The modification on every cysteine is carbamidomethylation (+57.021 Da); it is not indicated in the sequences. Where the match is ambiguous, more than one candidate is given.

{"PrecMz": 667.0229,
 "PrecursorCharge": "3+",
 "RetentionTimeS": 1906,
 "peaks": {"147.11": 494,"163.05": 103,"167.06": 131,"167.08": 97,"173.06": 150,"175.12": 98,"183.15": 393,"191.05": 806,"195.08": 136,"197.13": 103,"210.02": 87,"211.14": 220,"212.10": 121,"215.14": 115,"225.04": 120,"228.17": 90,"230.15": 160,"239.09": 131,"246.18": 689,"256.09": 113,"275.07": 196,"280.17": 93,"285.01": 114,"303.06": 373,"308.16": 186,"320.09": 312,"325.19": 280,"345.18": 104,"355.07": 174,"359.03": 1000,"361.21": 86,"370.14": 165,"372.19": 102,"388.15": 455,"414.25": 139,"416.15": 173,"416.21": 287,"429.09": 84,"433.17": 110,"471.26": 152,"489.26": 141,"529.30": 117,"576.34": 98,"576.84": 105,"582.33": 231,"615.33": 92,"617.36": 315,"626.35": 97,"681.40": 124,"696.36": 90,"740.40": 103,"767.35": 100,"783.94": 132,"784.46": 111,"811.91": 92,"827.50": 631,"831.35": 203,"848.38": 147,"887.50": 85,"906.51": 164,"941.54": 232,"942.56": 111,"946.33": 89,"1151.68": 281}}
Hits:
  (+43.01)-M(+15.99)EIATKDPLNPIKQDVK (99%)
Mods: carbamylation on the N-terminus and oxidation on M1 | Molecular formula: C86H147N23O29S | Monoisotopic mass: 1998.0456 Da | Observed mass: 1998.047 Da
Annotated peaks: b1 at 191.05, y2 at 246.18, y7 at 827.50, y1 at 147.11, y5 at 617.36, b2 at 320.09, int. ATKD at 416.21, y10 at 1151.68, int. PLN at 325.19, y8 at 941.54, int. PIKQD at 582.33, b7-NH3 at 831.35, y4-H2O at 471.26, b7 at 848.38, y4 at 489.26, y7^2+ at 414.25, y14^2+ at 783.94, int. PIKQDV at 681.40, b2-CH4SO at 256.09, b3 at 433.17, y10^2+ 13C at 576.84, int. TKD at 345.18, a1 at 163.05, int. KQD at 372.19, y10^2+ at 576.34, y2-H2O at 228.17, y3 at 361.21

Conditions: The sample was obtained from Homo sapiens. The enzyme used for digestion was trypsin. The method of fragmentation was HCD.